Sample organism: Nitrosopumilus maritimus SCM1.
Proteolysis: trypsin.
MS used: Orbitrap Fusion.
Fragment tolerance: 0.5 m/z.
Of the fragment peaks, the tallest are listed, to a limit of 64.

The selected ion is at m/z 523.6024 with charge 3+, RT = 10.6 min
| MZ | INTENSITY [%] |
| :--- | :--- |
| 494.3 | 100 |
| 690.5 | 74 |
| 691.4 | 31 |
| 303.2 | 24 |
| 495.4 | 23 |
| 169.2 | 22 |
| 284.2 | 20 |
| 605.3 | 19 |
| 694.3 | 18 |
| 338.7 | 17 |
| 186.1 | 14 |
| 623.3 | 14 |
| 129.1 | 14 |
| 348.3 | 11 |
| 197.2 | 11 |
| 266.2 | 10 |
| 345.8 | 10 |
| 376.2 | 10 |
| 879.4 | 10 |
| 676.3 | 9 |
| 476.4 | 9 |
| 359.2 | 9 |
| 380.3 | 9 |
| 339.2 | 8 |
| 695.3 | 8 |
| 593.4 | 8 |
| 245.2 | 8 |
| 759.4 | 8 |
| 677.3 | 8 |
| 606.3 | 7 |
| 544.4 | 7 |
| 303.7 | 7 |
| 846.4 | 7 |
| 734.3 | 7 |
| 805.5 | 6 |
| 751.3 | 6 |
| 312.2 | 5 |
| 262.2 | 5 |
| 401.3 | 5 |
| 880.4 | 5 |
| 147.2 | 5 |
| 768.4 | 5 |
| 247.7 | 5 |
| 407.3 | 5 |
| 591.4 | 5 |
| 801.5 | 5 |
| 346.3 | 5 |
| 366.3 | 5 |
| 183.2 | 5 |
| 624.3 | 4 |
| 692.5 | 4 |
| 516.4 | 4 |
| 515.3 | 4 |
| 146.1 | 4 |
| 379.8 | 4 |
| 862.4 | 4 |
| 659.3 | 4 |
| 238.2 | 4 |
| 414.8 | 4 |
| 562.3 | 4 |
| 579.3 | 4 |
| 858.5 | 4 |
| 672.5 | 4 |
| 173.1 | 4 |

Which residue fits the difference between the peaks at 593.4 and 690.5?
It works out to 97.1, which fits proline (P) (residue mass 97.1).

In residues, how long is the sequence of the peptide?
14 residues in total.

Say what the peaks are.
147.2 is y1+ +K, 284.2 is y2+ +H, 494.3 is y4+ +PL, 247.7 is y4++, 593.4 is y5+ +V, 690.5 is y6+ +P, 345.8 is y6++, 245.2 is b2+ +PM[+15.9949], 359.2 is b3+ +N, 623.3 is b5+ +YT, 694.3 is b6+ +A, 751.3 is b7+ +G, 376.2 is b7++, 879.4 is b8+ +Q, 129.1 is y1-H2O+, 266.2 is y2-H2O+, 380.3 is y3-NH3+, 476.4 is y4-H2O+, 672.5 is y6-H2O+, 605.3 is b5-H2O+, 676.3 is b6-H2O+, 734.3 is b7-NH3+, 862.4 is b8-NH3+, 495.4 is y4+ iso1, 624.3 is b5+ iso1, 691.4 is y6+ iso1, 695.3 is b6+ iso1, 880.4 is b8+ iso1

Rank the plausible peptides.
PM[+15.9949]NYTAGQPVPLHK - very likely

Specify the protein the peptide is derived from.
4Fe-4S ferredoxin iron-sulfur binding domain protein (Nmar_1537, A9A4X9), residues 73 to 86.

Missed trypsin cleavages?
There are none.

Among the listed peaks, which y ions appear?
y1, y2, y4, y5 and y6.